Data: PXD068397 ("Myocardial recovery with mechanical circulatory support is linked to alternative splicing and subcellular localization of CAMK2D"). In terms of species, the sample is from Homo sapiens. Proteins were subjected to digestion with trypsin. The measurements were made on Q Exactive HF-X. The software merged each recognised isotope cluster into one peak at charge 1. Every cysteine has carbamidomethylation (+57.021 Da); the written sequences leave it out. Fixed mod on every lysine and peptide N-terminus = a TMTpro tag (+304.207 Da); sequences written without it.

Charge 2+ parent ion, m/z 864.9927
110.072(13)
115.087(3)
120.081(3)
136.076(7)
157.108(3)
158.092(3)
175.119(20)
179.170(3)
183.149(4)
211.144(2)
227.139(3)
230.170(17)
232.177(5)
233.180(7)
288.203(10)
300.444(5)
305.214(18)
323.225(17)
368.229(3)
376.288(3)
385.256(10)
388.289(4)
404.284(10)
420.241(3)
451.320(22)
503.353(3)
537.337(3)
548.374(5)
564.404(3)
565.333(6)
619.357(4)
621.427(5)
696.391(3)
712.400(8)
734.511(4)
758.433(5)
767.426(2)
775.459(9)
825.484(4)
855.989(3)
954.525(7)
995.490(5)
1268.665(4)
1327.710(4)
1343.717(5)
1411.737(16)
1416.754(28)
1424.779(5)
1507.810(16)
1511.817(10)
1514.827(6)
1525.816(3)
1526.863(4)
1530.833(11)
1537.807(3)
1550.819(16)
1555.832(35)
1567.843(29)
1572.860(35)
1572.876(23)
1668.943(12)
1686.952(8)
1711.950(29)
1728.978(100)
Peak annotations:
175.119	y1+
288.203	y2+
385.256	y3+
775.459	y6+
1327.710	y10+
565.333	b2+
712.400	b3+
825.484	b4+
954.525	b5+
157.108	y1-H2O+
158.092	y1-NH3+
368.229	y3-NH3+
758.433	y6-NH3+
537.337	a2+
855.989	prec-H2O++
1728.978	prec+
120.081	Imm-F
136.076	Imm-Y
305.214	tag ion
Top candidate: PYFLEAYRPIR
Posterior probability: 99%
Other possibilities: nothing close
PTMs: only the fixed ones | Molecular formula: C77[13C]7H126N18[15N]2O19 | Calculated monoisotopic mass: 1727.9684 Da | Explained intensity: 33% | Cleavages seen: 8 of 10 | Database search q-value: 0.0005 | Taxon: Homo sapiens | Precursor neutral mass: 1727.971 Da | Residues the ladder does not order: A6-R8